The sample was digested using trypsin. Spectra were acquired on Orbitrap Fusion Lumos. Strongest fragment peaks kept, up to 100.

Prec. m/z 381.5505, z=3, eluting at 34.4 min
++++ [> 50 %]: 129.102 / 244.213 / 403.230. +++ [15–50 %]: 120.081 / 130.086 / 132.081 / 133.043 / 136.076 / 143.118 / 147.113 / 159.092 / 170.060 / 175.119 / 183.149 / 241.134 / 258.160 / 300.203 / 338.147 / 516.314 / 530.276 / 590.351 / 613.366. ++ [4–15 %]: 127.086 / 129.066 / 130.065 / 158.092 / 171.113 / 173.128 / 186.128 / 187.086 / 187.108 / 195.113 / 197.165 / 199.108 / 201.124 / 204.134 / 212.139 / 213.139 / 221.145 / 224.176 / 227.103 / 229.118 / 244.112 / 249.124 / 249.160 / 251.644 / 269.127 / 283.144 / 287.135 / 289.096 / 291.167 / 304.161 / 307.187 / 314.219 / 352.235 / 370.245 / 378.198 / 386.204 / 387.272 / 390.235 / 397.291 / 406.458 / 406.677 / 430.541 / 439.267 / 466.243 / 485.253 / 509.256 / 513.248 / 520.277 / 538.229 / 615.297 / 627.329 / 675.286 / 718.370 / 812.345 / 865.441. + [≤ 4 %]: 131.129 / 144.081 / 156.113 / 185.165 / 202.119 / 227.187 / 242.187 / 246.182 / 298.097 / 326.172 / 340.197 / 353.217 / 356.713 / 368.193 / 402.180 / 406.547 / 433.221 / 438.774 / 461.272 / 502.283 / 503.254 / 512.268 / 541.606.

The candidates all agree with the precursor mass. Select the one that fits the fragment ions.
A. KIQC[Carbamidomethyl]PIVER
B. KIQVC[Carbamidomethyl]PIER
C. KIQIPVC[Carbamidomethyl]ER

A fits best.

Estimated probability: 0.99
Ions assigned: 175.119 (y1+), 304.161 (y2+), 403.230 (y3+), 202.119 (y3++), 516.314 (y4+), 613.366 (y5+), 307.187 (y5++), 242.187 (b2+), 370.245 (b3+), 530.276 (b4+), 627.329 (b5+), 158.092 (y1-NH3+), 287.135 (y2-NH3+), 386.204 (y3-NH3+), 378.198 (y6-H2O++), 224.176 (b2-H2O+), 352.235 (b3-H2O+), 353.217 (b3-NH3+), 512.268 (b4-H2O+), 513.248 (b4-NH3+), 502.283 (a4+), 402.180 (internal-IQC[Carbamidomethyl]), 133.043 (immonium C(cam))